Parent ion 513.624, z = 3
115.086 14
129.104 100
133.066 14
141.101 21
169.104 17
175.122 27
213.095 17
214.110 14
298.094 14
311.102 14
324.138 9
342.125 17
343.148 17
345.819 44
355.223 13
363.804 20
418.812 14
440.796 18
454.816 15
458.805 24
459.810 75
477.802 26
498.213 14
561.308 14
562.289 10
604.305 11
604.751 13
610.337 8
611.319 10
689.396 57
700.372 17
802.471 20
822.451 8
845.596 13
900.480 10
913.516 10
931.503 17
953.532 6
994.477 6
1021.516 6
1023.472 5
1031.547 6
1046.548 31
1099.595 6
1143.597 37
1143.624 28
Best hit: KVPAPDEIKGTVER
Certainty: confident, 99%
Mods: none
Calculated mass: 1537.8464 Da
Matched intensity: 23%
From protein: Acyl-CoA thioesterase 2 (Cgl1664, Q8NPZ7)
Taxon: Corynebacterium glutamicum
Measured neutral mass: 1537.850 Da
Order taken from the database: K1-A4, G10-E13
Peak assignments: y1 175.122, y5 561.308, y6 689.396, y7 802.471, y8-18 913.516, y8 931.503, y9 1046.548, y10 1143.597

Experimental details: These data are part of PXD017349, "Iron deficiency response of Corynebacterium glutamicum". The sample is from Corynebacterium glutamicum ATCC 13032. Recorded for this sample: strain: ATCC 13032; genotype: wild type; material: cells; medium: glucose minimal medium; time: late exponential phase; treatment: regular iron; dose: 36 µM iron. The peptides come from proteins digested with trypsin. Acquired on TripleTOF 6600.